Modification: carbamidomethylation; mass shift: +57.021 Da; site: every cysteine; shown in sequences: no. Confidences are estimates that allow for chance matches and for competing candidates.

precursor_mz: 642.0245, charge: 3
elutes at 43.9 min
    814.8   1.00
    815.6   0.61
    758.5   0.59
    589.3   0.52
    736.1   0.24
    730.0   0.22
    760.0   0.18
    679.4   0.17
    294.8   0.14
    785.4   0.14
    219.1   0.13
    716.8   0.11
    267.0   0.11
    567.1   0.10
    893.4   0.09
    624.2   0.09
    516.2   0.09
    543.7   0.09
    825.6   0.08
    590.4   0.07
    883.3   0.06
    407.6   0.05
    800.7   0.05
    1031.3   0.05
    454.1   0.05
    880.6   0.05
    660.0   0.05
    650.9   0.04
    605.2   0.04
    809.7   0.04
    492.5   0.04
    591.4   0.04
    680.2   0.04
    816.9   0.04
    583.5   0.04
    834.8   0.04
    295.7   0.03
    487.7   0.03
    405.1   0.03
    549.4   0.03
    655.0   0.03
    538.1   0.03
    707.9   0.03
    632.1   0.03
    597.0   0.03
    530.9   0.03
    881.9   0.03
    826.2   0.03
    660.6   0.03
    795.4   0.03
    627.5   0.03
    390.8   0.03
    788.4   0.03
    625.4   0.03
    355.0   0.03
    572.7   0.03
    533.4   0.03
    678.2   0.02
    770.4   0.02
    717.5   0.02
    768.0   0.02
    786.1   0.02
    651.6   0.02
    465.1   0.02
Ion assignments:
y3 +VMR: 405.1
y5 +LS: 605.2
y9: 1031.3
y9++: 516.2
y10++ +L: 572.7
y12++ +GR: 679.4
y13++ +I: 736.1
y14++ +V: 785.4
y15++ +V: 834.8
y16++ +P: 883.3
y16+++: 589.3
b4: 355.0
b5 +V: 454.1
b6 +I: 567.1
b7 +G: 624.2
b9 +RL: 893.4
b14++: 716.8
b15++ +S: 760.0
b7 isotope: 625.4
Sequence: GTPVVIGRLPEEALSVMR (fairly confident, 90%)
Modified residues: none
Chemical formula: C84H146N24O25S
Precursor mass error: -4.9 ppm
Matched intensity: 33%
Backbone bonds with an ion: 11 of 17
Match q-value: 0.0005
Organism: Trichococcus patagoniensis
Observed mass: 1923.052 Da

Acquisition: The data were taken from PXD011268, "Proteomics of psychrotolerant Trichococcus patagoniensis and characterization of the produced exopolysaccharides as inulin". The sample under study is from Trichococcus patagoniensis. Cells lysed by French press; 40 µg protein run briefly on SDS gel, Coomassie stained, reduced and carbamidomethylated, cut into 4 slices, in-gel trypsin digestion; nanoLC–LTQ-Orbitrap XL MS/MS. Recorded for this sample: strain: DSM 18806T; material: cells; treatment: growth at 30 °C; extract: French press lysate, in-gel tryptic digest; fraction: gel slice b. Proteins were digested with trypsin. Precursor fragmentation: CID. The fragment scans are low resolution (about ±0.5 m/z).